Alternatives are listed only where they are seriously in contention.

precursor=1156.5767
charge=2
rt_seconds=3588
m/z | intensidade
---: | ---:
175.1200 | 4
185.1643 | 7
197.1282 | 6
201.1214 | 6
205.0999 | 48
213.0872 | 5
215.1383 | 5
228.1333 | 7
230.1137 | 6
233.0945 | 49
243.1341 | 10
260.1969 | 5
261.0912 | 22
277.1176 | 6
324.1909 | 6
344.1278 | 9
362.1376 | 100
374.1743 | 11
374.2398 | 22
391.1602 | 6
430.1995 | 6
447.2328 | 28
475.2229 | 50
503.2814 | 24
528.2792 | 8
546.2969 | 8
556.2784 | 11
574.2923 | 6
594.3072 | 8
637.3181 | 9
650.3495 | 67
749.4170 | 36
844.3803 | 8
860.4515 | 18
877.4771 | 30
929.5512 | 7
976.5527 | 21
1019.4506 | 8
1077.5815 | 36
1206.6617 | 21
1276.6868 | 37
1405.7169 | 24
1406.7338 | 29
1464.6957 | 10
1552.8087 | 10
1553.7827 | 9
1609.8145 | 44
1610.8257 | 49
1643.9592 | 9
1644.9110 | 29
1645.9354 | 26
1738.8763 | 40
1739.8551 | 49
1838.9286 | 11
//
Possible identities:
* TMELVEGFEAQTVQVFENLK (0.99)
PTMs: none
Formula: C103H162N24O34S
Theoretical neutral mass: 2311.1406 Da
Error: -0.8 ppm
Backbone bonds with an ion: 16 of 19
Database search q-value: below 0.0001
Interpreted peaks: 201.1214: int. TV, 205.0999: a2, 215.1383: int. EL-CO, 228.1333: int. VQ, 230.1137: int. QT, 233.0945: b2, 243.1341: int. EL, 260.1969: y2, 261.0912: int. ME, 277.1176: int. FE, 344.1278: b3-H2O, 362.1376: b3, 374.1743: int. MEL, 374.2398: y3, 391.1602: int. FEN, 475.2229: b4, 503.2814: y4, 546.2969: a5, 556.2784: b5-H2O, 574.2923: b5, 650.3495: y5, 749.4170: y6, 860.4515: y7-NH3, 877.4771: y7, 976.5527: y8, 1077.5815: y9, 1276.6868: y11, 1405.7169: y12, 1552.8087: y13, 1609.8145: y14, 1610.8257: y14+i, 1738.8763: y15

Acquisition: Digestion of the proteins employed trypsin. These spectra were measured on Q Exactive.